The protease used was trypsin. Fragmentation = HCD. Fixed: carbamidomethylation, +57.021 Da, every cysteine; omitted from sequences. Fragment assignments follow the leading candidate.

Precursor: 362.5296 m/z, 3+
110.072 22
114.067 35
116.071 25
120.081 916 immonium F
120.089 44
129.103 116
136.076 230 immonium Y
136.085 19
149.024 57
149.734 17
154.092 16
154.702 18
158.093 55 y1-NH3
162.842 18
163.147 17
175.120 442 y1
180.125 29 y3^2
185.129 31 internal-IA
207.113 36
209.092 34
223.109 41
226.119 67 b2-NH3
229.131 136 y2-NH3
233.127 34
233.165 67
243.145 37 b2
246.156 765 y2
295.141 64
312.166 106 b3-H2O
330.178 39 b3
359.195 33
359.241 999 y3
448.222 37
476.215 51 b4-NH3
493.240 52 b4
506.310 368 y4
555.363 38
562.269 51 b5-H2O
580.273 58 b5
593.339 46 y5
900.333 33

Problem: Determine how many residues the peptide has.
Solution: Number of residues: 9.

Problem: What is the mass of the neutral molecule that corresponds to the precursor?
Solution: 1084.567 Da, which is the difference m/z − 1.00728 multiplied by 3.

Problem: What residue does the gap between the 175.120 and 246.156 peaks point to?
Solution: The two peaks differ by 71.036; this matches alanine (A), residue mass 71.037.

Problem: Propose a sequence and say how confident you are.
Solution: {"NKSYSFIAR": "very strong"}